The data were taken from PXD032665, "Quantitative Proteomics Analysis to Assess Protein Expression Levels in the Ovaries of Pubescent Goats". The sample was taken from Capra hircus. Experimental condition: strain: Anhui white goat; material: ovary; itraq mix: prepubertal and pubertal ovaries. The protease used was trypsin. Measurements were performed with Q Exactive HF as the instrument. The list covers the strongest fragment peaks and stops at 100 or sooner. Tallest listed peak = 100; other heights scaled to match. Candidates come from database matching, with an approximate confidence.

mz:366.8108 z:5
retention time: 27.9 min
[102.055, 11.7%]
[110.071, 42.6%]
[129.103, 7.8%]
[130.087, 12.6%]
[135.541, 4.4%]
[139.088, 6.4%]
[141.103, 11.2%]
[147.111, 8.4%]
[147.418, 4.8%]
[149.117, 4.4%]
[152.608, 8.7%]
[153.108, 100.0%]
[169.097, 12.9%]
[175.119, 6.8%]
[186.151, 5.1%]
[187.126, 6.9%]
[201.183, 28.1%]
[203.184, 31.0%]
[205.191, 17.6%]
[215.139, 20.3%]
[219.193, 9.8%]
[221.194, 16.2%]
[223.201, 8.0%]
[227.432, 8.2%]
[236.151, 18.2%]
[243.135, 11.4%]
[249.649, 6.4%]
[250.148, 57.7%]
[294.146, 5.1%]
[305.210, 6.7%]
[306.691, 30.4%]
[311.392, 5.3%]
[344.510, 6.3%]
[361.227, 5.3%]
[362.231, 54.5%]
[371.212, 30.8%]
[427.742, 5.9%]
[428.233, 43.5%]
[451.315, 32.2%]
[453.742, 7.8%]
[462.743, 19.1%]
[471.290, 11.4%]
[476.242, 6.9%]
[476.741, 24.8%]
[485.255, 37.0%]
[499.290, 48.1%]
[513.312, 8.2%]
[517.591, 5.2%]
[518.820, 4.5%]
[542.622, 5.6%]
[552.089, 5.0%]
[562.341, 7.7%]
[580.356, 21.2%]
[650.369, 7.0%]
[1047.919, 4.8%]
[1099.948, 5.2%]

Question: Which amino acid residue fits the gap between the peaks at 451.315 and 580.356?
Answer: The distance between the peaks is 129.041, which fits the residue mass of glutamate (E), 129.043.

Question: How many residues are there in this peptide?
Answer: Its length is 11 residues.

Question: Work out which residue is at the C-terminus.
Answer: K, that is, lysine.

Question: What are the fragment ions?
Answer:
* 451.315 = y1
* 580.356 = y2
* 362.231 = b1
* 499.290 = b2
* 250.148 = b2++
* 306.691 = b3++
* 371.212 = b4++
* 428.233 = b5++
* 485.255 = b6++
* 562.341 = y2-H2O
* 476.242 = b6-H2O++
* 476.741 = b6-NH3++
* 471.290 = a2
* 141.103 = int PA-CO
* 169.097 = int PA
* 215.139 = int LE-CO
* 243.135 = int LE
* 102.055 = Imm-E
* 110.071 = Imm-H
* 305.210 = intact tag

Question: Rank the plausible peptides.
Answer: (+304.21)-GHLENNPALEK(+304.21) 0.99